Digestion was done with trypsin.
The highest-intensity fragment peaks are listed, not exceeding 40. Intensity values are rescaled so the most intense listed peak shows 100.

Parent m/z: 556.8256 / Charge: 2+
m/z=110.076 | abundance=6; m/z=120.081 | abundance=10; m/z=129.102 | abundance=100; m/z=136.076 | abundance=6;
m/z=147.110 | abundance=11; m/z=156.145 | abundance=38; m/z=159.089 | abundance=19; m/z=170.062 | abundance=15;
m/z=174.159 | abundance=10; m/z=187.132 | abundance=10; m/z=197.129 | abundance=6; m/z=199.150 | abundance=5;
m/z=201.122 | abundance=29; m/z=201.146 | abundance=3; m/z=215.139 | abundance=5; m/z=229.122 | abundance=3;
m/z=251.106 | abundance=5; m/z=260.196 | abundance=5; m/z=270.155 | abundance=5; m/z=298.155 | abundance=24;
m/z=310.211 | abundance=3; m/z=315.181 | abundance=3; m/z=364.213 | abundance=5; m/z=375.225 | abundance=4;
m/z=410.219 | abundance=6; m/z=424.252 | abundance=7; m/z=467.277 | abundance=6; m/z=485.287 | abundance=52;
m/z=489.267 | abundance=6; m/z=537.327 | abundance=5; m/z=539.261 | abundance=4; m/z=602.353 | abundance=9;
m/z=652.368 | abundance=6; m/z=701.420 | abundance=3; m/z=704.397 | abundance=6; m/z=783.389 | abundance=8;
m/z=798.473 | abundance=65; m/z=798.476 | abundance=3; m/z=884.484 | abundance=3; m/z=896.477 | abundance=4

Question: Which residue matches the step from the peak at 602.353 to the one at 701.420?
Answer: The difference is 99.067, which corresponds to valine (V), residue mass 99.068.

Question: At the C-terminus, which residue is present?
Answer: Lysine [K].

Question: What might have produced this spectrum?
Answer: WKPVLNLDK
Assignment confidence: near certain

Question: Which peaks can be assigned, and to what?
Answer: 129.102 y1-H2O; 147.110 y1; 159.089 immonium W; 298.155 b2-NH3; 310.211 int. PVL; 315.181 b2; 375.225 y3; 489.267 y4; 602.353 y5; 652.368 int. PVLNLD; 701.420 y6; 798.473 y7

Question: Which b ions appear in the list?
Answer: b2.

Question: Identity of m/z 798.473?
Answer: The identity of the m/z 798.473 peak is y7: the last 7 residues (PVLNLDK), charge 1+.